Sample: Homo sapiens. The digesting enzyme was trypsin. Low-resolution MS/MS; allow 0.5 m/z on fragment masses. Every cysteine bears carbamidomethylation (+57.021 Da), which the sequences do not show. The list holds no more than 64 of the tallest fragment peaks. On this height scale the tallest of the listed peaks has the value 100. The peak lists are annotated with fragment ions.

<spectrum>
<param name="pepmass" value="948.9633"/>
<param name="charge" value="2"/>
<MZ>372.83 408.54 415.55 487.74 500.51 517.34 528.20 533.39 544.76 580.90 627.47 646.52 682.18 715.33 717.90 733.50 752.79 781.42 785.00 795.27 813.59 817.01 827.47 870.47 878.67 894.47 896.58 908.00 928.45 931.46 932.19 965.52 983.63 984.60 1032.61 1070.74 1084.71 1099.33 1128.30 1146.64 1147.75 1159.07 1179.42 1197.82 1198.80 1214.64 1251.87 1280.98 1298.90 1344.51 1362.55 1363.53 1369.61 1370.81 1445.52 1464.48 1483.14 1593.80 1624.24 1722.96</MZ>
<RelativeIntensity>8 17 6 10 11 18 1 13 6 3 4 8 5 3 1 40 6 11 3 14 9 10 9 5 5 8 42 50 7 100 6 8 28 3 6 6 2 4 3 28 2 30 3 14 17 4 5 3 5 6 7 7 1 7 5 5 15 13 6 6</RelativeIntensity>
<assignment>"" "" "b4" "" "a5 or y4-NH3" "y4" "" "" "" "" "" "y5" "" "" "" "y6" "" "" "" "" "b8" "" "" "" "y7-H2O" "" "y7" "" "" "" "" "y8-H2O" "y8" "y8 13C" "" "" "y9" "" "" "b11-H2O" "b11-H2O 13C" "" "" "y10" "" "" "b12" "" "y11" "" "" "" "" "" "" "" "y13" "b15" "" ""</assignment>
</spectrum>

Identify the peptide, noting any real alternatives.
- (+42.01)-DSGIIATLTSYSENVER, probability 0.85

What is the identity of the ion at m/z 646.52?
That's y5 at m/z 646.52, in other words the last 5 residues (ENVER), charge 1+.